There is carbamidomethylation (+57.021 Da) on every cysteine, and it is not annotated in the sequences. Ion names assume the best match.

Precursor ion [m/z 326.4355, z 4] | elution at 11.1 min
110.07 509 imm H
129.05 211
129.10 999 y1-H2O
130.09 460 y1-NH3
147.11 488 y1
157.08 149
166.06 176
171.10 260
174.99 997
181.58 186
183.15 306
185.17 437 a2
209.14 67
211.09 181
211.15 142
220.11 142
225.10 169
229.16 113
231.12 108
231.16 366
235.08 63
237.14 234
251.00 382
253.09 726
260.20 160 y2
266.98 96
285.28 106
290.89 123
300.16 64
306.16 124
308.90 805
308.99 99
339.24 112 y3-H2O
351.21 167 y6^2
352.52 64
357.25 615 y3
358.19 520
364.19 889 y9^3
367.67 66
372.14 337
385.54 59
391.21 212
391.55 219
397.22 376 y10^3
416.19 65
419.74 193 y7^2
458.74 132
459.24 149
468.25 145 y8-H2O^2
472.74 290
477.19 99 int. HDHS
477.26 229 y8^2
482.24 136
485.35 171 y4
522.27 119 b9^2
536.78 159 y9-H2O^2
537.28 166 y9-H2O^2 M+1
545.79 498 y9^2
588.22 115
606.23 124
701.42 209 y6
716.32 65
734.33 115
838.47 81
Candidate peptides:
1. IVHDHSEKPLK	confident
Mods: none
Formula: C58H95N17O17
Explained intensity: 44%
Source protein: PIH1 domain-containing protein 2 (PIH1D2, Q8WWB5)
Position in protein: 239-249
Organism: Homo sapiens
Order not shown by the fragments: S6-E7

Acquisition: organism=Homo sapiens. Digestion protease: trypsin. Note that fragmentation was by HCD.